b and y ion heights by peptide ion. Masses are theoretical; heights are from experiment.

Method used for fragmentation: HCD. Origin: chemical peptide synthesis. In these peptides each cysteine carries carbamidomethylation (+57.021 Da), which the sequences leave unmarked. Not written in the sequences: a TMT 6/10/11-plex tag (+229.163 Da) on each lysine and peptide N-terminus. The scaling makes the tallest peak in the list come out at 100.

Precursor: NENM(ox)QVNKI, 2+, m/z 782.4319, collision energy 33
344.213 [60] = b1
473.256 [86] = b2
489.360 [35] = y2
587.299 [49] = b3
603.403 [75] = y3
702.471 [36] = y4
716.885 [100] = b8 2+
734.334 [14] = b4
830.530 [32] = y5
862.393 [32] = b5
961.461 [27] = b6
1075.504 [8] = b7
1091.608 [19] = y7
1220.651 [10] = y8

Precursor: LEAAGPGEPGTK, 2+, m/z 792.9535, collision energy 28
343.254 [25] = b1
376.276 [17] = y1
457.761 [1] = y7 2+
472.297 [37] = b2
477.323 [5] = y2
486.272 [2] = y8 2+
534.345 [3] = y3
543.334 [32] = b3
614.371 [43] = b4
631.398 [100] = y4
671.393 [33] = b5
760.440 [4] = y5
768.445 [2] = b6
817.462 [4] = y6
825.467 [5] = b7
914.514 [22] = y7
954.509 [43] = b8
971.536 [26] = y8
1042.573 [12] = y9
1108.584 [1] = b10
1113.610 [9] = y10
1209.631 [2] = b11
1242.653 [7] = y11

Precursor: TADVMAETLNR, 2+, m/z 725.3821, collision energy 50
175.119 [49] = y1
289.162 [8] = y2
331.218 [21] = b1
402.255 [15] = b2
503.294 [9] = y4
517.282 [100] = b3
616.350 [40] = b4
632.336 [1] = y5
703.373 [2] = y6
747.391 [20] = b5
818.428 [7] = b6
834.414 [1] = y7
933.482 [4] = y8
947.471 [2] = b7

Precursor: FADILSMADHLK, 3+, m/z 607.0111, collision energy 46
313.713 [5] = y3 2+
376.276 [41] = y1
377.239 [9] = b1
448.276 [8] = b2
489.360 [36] = y2
563.303 [100] = b3
626.419 [11] = y3
676.387 [39] = b4
741.446 [4] = y4
789.471 [14] = b5
812.483 [3] = y5
876.503 [10] = b6
1007.543 [1] = b7
1030.555 [1] = y7
1193.607 [3] = b9

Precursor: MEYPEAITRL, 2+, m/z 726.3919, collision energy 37
288.203 [10] = y2
361.211 [43] = b1
389.251 [10] = y3
490.253 [100] = b2
502.335 [7] = y4
573.372 [55] = y5
653.317 [88] = b3
660.845 [26] = b9 2+
799.467 [62] = y7
879.412 [71] = b5
950.449 [81] = b6
962.531 [43] = y8
1063.533 [21] = b7
1091.573 [31] = y9

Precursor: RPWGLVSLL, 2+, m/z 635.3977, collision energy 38
132.102 [8] = y1
245.186 [15] = y2
332.218 [2] = y3
363.716 [8] = b4 2+
386.271 [14] = b1
420.258 [25] = b5 2+
469.792 [40] = b6 2+
513.308 [100] = b7 2+
569.850 [29] = b8 2+
669.403 [1] = b3
726.425 [4] = b4
839.509 [15] = b5
884.524 [1] = y8
938.577 [10] = b6
1025.609 [18] = b7
1138.693 [2] = b8

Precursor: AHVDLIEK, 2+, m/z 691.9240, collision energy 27
301.207 [45] = b1
376.276 [54] = y1
438.266 [40] = b2
505.318 [33] = y2
537.335 [39] = b3
541.824 [21] = y7 2+
618.402 [22] = y3
652.362 [100] = b4
731.486 [78] = y4
765.446 [20] = b5
846.513 [41] = y5
878.530 [17] = b6
945.582 [23] = y6
1007.572 [25] = b7
1082.641 [28] = y7

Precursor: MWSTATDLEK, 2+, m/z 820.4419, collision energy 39
361.211 [100] = b1
376.276 [67] = y1
505.318 [25] = y2
547.290 [34] = b2
618.402 [60] = y3
634.322 [25] = b3
733.429 [14] = y4
735.370 [18] = b4
806.407 [16] = b5
834.477 [18] = y5
905.514 [13] = y6
907.455 [7] = b6
1006.562 [10] = y7
1022.481 [35] = b7
1093.594 [18] = y8
1135.566 [7] = b8
1264.608 [8] = b9
1279.673 [12] = y9